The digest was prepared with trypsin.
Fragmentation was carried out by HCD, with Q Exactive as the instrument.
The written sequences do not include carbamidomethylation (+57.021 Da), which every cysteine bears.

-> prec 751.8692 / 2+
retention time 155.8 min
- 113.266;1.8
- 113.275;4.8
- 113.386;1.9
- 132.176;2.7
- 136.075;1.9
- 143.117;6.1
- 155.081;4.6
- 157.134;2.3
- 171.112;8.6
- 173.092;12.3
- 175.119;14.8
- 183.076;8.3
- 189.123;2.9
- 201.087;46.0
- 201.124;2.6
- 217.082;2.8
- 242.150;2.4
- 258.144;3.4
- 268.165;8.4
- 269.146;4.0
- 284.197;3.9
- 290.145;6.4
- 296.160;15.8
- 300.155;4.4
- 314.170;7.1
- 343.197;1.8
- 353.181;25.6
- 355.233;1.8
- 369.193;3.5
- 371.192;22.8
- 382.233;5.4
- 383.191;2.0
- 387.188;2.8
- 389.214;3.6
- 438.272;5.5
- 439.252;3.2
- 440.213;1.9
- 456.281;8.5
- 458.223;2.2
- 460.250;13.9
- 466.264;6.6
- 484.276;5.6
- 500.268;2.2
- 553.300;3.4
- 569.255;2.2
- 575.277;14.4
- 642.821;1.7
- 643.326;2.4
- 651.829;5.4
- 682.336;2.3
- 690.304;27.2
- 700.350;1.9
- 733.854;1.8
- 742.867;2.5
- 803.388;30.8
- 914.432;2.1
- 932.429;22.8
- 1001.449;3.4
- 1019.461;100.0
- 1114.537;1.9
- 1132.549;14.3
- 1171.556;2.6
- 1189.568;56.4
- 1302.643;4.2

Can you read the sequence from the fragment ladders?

The precursor appears at m/z 751.8692 with charge 2+; its neutral mass is 1501.724 Da.

y series, read from the C-terminus, beginning at water plus a proton (19.018):
y1 175.119: +156.101 = R
y2 290.145: +115.026 = D
y3 389.214: +99.069 = V
y4 460.250: +71.036 = A
y5 575.277: +115.027 = D
y6 690.304: +115.027 = D
y7 803.388: +113.084 = L/I
y8 932.429: +129.041 = E
y9 1019.461: +87.032 = S
y10 1132.549: +113.088 = L/I
y11 1189.568: +57.019 = G
y12 1302.643: +113.075 = L/I
Remaining mass between the last y ion and MH+: 200.09 = a mass that would fit A + E

b-ion ladder, read starting at the N-terminus, from a single proton (1.007):
b2 201.087: +200.080 = a mass that would fit A + E
b3 314.170: +113.083 = L/I
b4 371.192: +57.022 = G
b5 484.276: +113.084 = L/I
b7 700.350: +216.074 = a mass that would fit D + T, or E + S

Partial sequence: [200.080]LGLSELDDAVDR. L = Leu or Ile.

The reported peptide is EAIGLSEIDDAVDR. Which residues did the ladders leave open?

200.080 = EA (calculated 200.080)
The whole peptide comes to 1501.726 Da, against 1501.724 measured.

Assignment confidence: 0.99
Fragment annotation: 143.117 is IG-28 internal | 171.112 is IG internal | 173.092 is a2 | 175.119 is y1 | 183.076 is b2-18 | 201.087 is b2 | 201.124 is LS internal | 217.082 is SE internal | 242.150 is AIG internal | 258.144 is GLS internal | 284.197 is IGL internal | 290.145 is y2 | 296.160 is b3-18 | 314.170 is b3 | 343.197 is a4 | 353.181 is b4-18 | 355.233 is AIGL internal | 371.192 is b4 | 387.188 is GLSE internal | 389.214 is y3 | 456.281 is a5 | 460.250 is y4 | 466.264 is b5-18 | 484.276 is b5 | 553.300 is b6-18 | 575.277 is y5 | 642.821 is y12-18^2 | 643.326 is y12-18^2 isotope | 651.829 is y12^2 | 682.336 is b7-18 | 690.304 is y6 | 700.350 is b7 | 742.867 is parent-18^2 | 803.388 is y7 | 932.429 is y8 | 1001.449 is y9-18 | 1019.461 is y9 | 1132.549 is y10 | 1171.556 is y11-18 | 1189.568 is y11 | 1302.643 is y12